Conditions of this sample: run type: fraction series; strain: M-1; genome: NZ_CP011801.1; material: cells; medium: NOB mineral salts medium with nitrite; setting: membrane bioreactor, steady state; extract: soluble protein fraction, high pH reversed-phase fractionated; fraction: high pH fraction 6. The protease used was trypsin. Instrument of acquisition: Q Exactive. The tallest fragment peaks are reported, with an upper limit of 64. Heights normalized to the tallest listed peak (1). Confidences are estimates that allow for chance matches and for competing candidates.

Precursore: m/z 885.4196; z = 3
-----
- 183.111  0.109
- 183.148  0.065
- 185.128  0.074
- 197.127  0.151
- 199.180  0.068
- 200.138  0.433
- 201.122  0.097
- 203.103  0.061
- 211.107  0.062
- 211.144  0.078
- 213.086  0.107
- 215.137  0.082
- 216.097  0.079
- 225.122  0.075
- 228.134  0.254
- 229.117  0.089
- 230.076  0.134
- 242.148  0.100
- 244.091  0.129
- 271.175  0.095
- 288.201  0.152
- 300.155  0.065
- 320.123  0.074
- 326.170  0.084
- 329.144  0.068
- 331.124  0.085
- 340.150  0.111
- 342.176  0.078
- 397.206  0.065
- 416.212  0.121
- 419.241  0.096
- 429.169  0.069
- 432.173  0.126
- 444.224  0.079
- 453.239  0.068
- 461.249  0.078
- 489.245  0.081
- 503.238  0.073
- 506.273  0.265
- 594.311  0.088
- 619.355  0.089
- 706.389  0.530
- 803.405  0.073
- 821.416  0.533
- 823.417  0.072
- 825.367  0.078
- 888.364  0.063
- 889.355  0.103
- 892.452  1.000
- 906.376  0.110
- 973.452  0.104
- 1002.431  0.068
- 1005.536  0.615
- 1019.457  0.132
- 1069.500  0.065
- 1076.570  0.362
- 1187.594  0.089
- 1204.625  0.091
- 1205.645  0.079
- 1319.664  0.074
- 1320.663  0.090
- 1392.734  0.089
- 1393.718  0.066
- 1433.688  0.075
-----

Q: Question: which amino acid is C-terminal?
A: R (arginine).

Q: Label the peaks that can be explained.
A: 288.201 (y2+) | 419.241 (y3+) | 506.273 (y4+) | 619.355 (y5+) | 706.389 (y6+) | 821.416 (y7+) | 892.452 (y8+) | 1005.536 (y9+) | 1076.570 (y10+) | 1204.625 (y11+) | 1319.664 (y12+) | 1433.688 (y13+) | 228.134 (b2+) | 342.176 (b4+) | 489.245 (b5+) | 906.376 (b10+) | 1019.457 (b11+) | 271.175 (y2-NH3+) | 803.405 (y7-H2O+) | 1187.594 (y11-NH3+) | 594.311 (y11-NH3++) | 211.107 (b2-NH3+) | 888.364 (b10-H2O+) | 889.355 (b10-NH3+) | 1002.431 (b11-NH3+) | 200.138 (a2+) | 461.249 (a5+) | 183.111 (int. SL-H2O) | 185.128 (int. AL) | 197.127 (int. IT-H2O) | 201.122 (int. SL) | 203.103 (int. TT) | 215.137 (int. IT) | 216.097 (int. TN) | 230.076 (int. ND) | 244.091 (int. DQ) | 300.155 (int. LAD) | 320.123 (int. FGD) | 331.124 (int. TND) | 429.169 (int. NDQA) | 432.173 (int. TTND) | 1320.663 (y12+ isotope)

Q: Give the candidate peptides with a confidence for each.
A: NLGGFGDGGMITTNDQALADSLSMLR
P(correct): 99%

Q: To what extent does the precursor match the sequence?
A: Theoretical m/z = 885.4231, thus error = -4.0 ppm.